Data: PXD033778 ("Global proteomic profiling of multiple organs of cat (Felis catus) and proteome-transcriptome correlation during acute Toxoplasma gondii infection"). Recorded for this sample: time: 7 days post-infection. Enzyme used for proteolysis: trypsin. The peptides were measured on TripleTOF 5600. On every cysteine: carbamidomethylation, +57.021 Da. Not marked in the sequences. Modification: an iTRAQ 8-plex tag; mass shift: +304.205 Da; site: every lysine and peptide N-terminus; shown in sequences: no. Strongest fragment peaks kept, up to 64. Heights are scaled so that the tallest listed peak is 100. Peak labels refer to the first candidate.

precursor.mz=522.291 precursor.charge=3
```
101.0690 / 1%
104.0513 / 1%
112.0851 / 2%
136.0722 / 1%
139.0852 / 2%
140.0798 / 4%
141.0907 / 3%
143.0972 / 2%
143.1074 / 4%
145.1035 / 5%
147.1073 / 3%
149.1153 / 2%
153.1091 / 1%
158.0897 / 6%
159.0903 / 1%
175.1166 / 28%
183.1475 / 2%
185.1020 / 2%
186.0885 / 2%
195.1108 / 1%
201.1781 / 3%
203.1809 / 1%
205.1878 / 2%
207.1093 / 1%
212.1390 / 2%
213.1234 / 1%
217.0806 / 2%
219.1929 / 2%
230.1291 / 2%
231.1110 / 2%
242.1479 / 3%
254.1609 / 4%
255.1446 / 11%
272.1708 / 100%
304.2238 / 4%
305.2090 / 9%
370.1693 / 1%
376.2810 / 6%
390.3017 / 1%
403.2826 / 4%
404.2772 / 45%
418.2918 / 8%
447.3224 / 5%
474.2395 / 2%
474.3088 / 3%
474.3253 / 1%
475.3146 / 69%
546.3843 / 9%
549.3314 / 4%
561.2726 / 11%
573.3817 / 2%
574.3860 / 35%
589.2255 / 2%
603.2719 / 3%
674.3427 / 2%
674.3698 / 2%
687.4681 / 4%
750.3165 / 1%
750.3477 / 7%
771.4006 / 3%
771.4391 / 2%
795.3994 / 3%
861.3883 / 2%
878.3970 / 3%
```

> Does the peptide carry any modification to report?
No modifications to list.

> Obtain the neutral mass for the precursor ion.
In daltons, 1563.851, from (m/z − 1.00728) × 3.

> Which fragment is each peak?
{"y1": 175.1166, "y2": 272.1708, "y5": 603.2719, "y6": 750.3477, "y7": 878.3970, "b1": 404.2772, "b2": 475.3146, "b3": 574.3860, "b4": 687.4681, "y1-17": 158.0897, "y2-18": 254.1609, "y2-17": 255.1446, "y3-17": 370.1693, "a1": 376.2810, "a2": 447.3224, "a3": 546.3843, "SE internal": 217.0806, "IQ internal": 242.1479, "imm Q": 101.0690, "imm R-17": 112.0851, "tag ion": 305.2090}

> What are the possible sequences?
- VAVIQFSEDPR | 99%

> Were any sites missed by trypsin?
No.

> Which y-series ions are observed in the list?
y1, y2, y5, y6 and y7.

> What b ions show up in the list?
b1, b2, b3 and b4.